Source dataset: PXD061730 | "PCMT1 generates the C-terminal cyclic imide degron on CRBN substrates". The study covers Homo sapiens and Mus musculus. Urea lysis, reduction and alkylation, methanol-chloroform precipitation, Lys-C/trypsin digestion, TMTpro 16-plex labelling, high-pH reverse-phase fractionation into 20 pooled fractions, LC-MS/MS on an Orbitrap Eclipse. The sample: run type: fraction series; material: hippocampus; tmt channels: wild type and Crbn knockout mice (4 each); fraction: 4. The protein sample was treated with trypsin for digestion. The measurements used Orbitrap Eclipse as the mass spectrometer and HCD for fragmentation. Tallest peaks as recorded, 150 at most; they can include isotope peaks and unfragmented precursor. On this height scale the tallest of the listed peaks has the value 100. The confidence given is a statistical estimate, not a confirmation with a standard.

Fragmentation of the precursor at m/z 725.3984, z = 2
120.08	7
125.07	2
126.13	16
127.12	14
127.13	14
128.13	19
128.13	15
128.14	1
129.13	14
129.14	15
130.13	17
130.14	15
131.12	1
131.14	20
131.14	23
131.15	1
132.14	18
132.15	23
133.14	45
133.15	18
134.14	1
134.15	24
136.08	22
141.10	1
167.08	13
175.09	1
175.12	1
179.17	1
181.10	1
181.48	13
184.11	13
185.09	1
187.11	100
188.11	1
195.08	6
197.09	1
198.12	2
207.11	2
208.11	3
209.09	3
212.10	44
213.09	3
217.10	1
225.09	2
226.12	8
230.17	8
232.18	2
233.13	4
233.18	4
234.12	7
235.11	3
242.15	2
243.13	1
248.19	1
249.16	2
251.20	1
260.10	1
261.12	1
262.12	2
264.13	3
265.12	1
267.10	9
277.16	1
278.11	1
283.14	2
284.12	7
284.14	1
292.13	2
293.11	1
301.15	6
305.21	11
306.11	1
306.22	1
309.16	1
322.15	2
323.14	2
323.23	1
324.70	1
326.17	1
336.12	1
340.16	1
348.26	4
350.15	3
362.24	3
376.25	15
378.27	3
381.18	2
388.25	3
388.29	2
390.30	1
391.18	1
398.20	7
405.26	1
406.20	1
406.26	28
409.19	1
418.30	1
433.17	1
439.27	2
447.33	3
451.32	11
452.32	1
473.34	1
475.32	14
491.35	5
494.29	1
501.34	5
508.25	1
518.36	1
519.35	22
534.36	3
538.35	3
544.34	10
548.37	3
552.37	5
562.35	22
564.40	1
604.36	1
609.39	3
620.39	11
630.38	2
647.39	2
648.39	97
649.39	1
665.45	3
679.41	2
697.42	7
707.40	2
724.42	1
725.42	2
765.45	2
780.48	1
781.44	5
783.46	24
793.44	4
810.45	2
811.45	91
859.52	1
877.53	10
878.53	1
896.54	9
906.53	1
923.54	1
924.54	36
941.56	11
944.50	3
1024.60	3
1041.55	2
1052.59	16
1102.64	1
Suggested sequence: (+304.21)-TIEYLQPNPA, probability 99%
Mods: a TMTpro tag on the N-terminus
Calculated mass: 1448.7836 Da
Precursor mass error: -0.9 ppm
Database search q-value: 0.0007
Observed mass: 1448.782 Da
Termini: one end was not made by the enzyme
Residues whose order the peaks leave open: P9-A10
Peak labels: y2 at 187.11, b3 at 648.39, b4 at 811.45, reporter at 133.14, internal PN at 212.10, b5 at 924.54, b1 at 406.26, a4 at 783.46, reporter at 134.15, reporter at 131.14, reporter at 132.15, imm. Y at 136.08, b2 at 519.35, reporter at 131.14, reporter at 128.13, reporter at 132.14, reporter at 133.15, reporter at 130.13, reporter at 126.13, b6 at 1052.59, reporter at 130.14, reporter at 129.14, reporter at 128.13, reporter at 129.13, reporter at 127.13, reporter at 127.12, internal PN-CO at 184.11, cleaved tag at 305.21, a3 at 620.39, a5 at 896.54, internal QP at 226.12, y3-NH3 at 284.12, y4 at 398.20, y3 at 301.15, a2 at 491.35, b2-H2O at 501.34, b4-H2O at 793.44, a1 at 378.27, a6 at 1024.60, internal QP-CO at 198.12, internal LQ at 242.15, b3-H2O at 630.38, internal YL-CO at 249.16, y4-NH3 at 381.18, y3-H2O at 283.14, internal IEY at 406.20, b5-H2O at 906.53, internal IE at 243.13, internal QPN at 340.16, internal YL at 277.16, internal PNP at 309.16, internal EY at 293.11, internal EY-CO at 265.12, reporter at 131.15, reporter at 128.14, b3 M+1 at 649.39, reporter at 134.14, cleaved tag M+1 at 306.22, y2 M+1 at 188.11